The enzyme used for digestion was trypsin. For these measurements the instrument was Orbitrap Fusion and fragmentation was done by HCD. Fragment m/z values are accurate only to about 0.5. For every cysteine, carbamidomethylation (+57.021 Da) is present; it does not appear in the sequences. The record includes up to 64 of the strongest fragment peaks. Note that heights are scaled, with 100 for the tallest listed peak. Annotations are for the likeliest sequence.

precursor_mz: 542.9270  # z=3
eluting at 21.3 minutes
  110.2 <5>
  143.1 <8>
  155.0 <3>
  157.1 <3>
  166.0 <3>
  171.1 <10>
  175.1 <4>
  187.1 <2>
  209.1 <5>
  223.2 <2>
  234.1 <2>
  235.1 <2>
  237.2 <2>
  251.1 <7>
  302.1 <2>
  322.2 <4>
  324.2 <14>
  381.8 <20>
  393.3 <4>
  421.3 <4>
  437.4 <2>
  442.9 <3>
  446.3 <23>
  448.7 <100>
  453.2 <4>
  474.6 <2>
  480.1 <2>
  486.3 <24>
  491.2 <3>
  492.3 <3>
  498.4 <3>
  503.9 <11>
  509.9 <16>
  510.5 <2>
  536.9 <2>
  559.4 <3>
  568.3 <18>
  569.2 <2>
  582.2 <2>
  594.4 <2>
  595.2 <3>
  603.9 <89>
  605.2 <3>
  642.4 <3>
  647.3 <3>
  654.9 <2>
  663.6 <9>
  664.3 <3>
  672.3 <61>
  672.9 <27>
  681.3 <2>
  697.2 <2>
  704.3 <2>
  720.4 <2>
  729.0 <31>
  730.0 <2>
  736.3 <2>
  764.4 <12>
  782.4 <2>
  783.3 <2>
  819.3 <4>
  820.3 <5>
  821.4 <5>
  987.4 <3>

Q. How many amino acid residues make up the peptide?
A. A total of 14 residues.

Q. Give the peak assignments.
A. 175.1: y1 +R, 491.2: y4 +MNA, 647.3: y5 +R, 324.2: y5^2, 381.8: y6^2 +D, 446.3: y7^2 +E, 503.9: y8^2 +D, 568.3: y9^2 +E, 603.9: y10^2 +A, 672.3: y11^2 +H, 448.7: y11^3, 729.0: y12^2 +I, 486.3: y12^3, 764.4: y13^2 +A, 509.9: y13^3, 171.1: b2 +VA, 421.3: b4 +IH, 492.3: b5 +A, 736.3: b7 +ED, 157.1: y1-18, 143.1: a2, 663.6: y11-18^2 or y11-17^2

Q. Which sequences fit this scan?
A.
#1 VAIHAEDEDRMNAR | confident

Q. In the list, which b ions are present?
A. b2, b4, b5 and b7.

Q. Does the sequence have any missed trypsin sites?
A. The sequence shows 1: after R10.

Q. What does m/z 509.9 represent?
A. m/z 509.9 corresponds to y13^3, i.e. the last 13 residues (AIHAEDEDRMNAR), charge 3+.

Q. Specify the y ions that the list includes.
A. y1, y4, y5, y6, y7, y8, y9, y10, y11, y12 and y13.